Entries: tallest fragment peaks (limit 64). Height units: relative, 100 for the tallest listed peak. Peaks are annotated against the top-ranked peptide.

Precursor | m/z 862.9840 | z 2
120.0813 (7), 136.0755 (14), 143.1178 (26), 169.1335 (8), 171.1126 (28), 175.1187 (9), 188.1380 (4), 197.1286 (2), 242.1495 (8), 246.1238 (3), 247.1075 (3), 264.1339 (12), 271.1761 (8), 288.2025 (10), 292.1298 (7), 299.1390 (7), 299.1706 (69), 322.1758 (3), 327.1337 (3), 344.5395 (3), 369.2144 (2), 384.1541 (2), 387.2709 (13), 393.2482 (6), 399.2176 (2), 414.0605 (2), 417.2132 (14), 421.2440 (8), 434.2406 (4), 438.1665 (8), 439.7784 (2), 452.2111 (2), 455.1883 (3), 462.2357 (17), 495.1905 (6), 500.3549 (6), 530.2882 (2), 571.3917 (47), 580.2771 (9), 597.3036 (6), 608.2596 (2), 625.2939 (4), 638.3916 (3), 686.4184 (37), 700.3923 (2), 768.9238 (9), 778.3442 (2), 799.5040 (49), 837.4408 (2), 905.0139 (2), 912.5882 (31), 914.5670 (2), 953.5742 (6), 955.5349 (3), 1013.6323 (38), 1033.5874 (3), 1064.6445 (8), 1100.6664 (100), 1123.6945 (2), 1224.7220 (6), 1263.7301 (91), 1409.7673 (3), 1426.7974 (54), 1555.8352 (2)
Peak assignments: 175.1187: y(1), 288.2025: y(2), 387.2709: y(3), 500.3549: y(4), 571.3917: y(5), 686.4184: y(6), 799.5040: y(7), 912.5882: y(8), 1013.6323: y(9), 1100.6664: y(10), 1263.7301: y(11), 1426.7974: y(12), 171.1126: b(2), 299.1706: b(3), 462.2357: b(4), 625.2939: b(5), 1409.7673: y(12)-NH3, 768.9238: y(13)-H2O²⁺, 143.1178: a(2), 271.1761: a(3), 434.2406: a(4), 597.3036: a(5), 242.1495: internal LQ, 264.1339: internal QY-CO, 292.1298: internal QY, 299.1390: internal YY-CO, 327.1337: internal YY, 455.1883: internal QYY, 136.0755: Imm-Y
Best candidate: GLQYYSTLLDALVLR - 0.99
Modifications: none
Molecular formula: C80H129N19O23
Calculated monoisotopic mass: 1723.9509 Da
Precursor mass error: +1.5 ppm
Intensity explained: 83%
Bonds covered: 13 of 14
Source protein: Beta-klotho (KLB, Q86Z14)
Taxon: Homo sapiens
Order taken from the database: G1-L2

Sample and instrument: This one is from Homo sapiens. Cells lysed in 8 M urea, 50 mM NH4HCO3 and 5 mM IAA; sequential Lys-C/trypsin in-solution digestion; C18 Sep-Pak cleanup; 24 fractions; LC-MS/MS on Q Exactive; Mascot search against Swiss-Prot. The sample: run type: fraction series; strain: Hep3B; material: cells; health: hepatocellular carcinoma; method: Q Exactive, data-dependent LC-MS/MS; fraction: fraction 21. Fragmentation technique: HCD.